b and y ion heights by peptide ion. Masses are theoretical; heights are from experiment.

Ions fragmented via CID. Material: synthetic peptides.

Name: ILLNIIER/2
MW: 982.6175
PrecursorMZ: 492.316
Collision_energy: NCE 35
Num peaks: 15
175.1190 3 y1
227.1754 35 b2
304.1616 9 y2
340.2595 8 b3
379.2320 7 y6^2
417.2456 32 y3
435.7740 10 y7^2
454.3024 9 b4
530.3297 9 y4
567.3865 10 b5
644.3726 31 y5
680.4705 3 b6
757.4567 100 y6
809.5131 3 b7
870.5407 7 y7

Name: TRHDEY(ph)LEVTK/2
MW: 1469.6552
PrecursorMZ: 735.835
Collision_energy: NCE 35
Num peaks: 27
248.1605 20 y2
258.1561 17 b2
320.1459 2 b5^2
347.2289 20 y3
395.2150 7 b3
441.6607 26 b6^2
476.2715 12 y4
481.2175 1 y7^2
498.2028 13 b7^2
510.2419 51 b4
538.7310 3 y8^2
562.7241 100 b8^2
589.3555 19 y5
607.2605 10 y9^2
612.2582 43 b9^2
639.2845 18 b5
662.7821 26 b10^2
685.3110 14 y10^2
832.3852 17 y6
882.3141 13 b6
961.4278 33 y7
995.3983 23 b7
1076.4547 20 y8
1124.4408 81 b8
1213.5137 47 y9
1223.5093 85 b9
1324.5569 11 b10

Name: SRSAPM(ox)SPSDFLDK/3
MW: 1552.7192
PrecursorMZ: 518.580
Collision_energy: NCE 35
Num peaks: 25
244.1404 5 b2
250.1348 12 b5^2
262.1397 8 y2
323.6525 50 b6^2
331.1725 2 b3
367.1685 45 b7^2
375.2238 8 y3
402.2096 40 b4
411.2056 75 y7^2
454.7216 18 y8^2
459.2109 5 b9^2
499.2623 30 b5
522.2922 5 y4
576.7657 12 y10^2
590.2586 2 b11^2
612.2843 5 y11^2
637.3192 20 y5
646.2977 100 b6
646.8006 30 b12^2
655.8003 5 y12^2
704.3141 10 b13^2
724.3512 12 y6
733.3298 27 b7
821.4039 40 y7
908.4360 22 y8

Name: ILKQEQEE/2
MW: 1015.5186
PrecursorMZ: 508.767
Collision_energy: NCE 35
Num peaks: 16
148.0604 2 y1
227.1754 20 b2
277.1030 9 y2
355.2704 4 b3
370.7187 2 b6^2
395.6825 9 y6^2
405.1616 9 y3
435.2400 18 b7^2
452.2245 16 y7^2
483.3289 7 b4
612.3715 13 b5
662.2628 16 y5
740.4301 27 b6
790.3577 100 y6
869.4727 18 b7
903.4418 13 y7

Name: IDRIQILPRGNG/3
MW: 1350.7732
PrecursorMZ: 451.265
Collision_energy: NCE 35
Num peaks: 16
250.6324 6 y5^2
307.1745 5 y6^2
313.6847 7 b5^2
370.2267 24 b6^2
426.7687 44 b7^2
427.7458 15 y8^2
498.3035 2 b4
500.2576 100 y5
562.3384 4 y10^2
613.3416 9 y6
619.8518 11 y11^2
626.3621 10 b5
638.8779 3 b11^2
726.4257 5 y7
739.4461 29 b6
852.5302 2 b7

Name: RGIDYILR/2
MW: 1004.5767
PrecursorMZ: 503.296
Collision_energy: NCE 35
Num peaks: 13
175.1190 14 y1
288.2030 2 y2
327.2139 2 b3
401.2871 1 y3
425.2451 10 y7^2
442.2408 89 b4
564.3504 100 y4
605.3042 8 b5
679.3774 4 y5
718.3882 22 b6
792.4614 2 y6
831.4723 31 b7
849.4828 14 y7

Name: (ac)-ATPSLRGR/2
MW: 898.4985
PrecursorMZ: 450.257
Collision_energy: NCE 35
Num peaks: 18
175.1190 6 y1
215.1026 9 b2
232.1404 9 y2
251.1664 2 y4^2
294.6824 7 y5^2
312.1554 2 b3
334.6899 90 b6^2
343.2088 100 y6^2
363.2007 6 b7^2
388.2415 4 y3
393.7327 32 y7^2
399.1874 1 b4
501.3256 2 y4
512.2715 1 b5
588.3576 5 y5
668.3726 55 b6
685.4104 25 y6
725.3940 8 b7

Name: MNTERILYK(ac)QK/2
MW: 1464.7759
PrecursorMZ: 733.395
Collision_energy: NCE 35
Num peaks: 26
246.0907 3 b2
275.1714 10 y2
316.6447 2 b5^2
347.1384 3 b3
429.7287 1 b7^2
445.2769 37 y3
476.1810 1 b4
495.8084 10 y7^2
560.3297 4 y8^2
596.3132 8 b9^2
608.3402 53 y4
610.8535 10 y9^2
632.2820 21 b5
660.3425 3 b10^2
667.8750 9 y10^2
721.4243 20 y5
745.3661 14 b6
834.5084 13 y6
858.4502 86 b7
990.6095 15 y7
1021.5135 100 b8
1119.6521 4 y8
1191.6190 84 b9
1220.6997 6 y9
1319.6776 43 b10
1334.7427 2 y10

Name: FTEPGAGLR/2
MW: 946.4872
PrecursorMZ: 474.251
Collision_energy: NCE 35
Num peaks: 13
175.1190 3 y1
237.1452 1 y5^2
249.1234 19 b2
285.6715 2 y6^2
345.2245 8 y3
350.1928 7 y7^2
378.1660 19 b3
416.2616 2 y4
570.3358 100 y6
603.2773 3 b6
699.3784 42 y7
773.3828 1 b8
800.4261 3 y8

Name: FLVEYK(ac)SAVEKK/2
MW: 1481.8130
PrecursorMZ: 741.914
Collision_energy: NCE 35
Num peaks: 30
261.1598 14 b2
275.2078 9 y2
360.2282 5 b3
404.2504 5 y3
411.7234 8 b6^2
416.2504 100 y7^2
455.2395 4 b7^2
489.2708 5 b4
490.7580 1 b8^2
497.7820 20 y8^2
503.3188 5 y4
562.3033 16 y9^2
574.3559 9 y5
604.8135 2 b10^2
611.8375 54 y10^2
652.3341 4 b5
661.3879 29 y6
668.3796 14 y11^2
668.8610 2 b11^2
822.4396 5 b6
831.4935 27 y7
909.4716 3 b7
980.5088 4 b8
994.5568 39 y8
1079.5771 9 b9
1123.5994 45 y9
1208.6198 8 b10
1222.6677 30 y10
1335.7518 12 y11
1336.7147 7 b11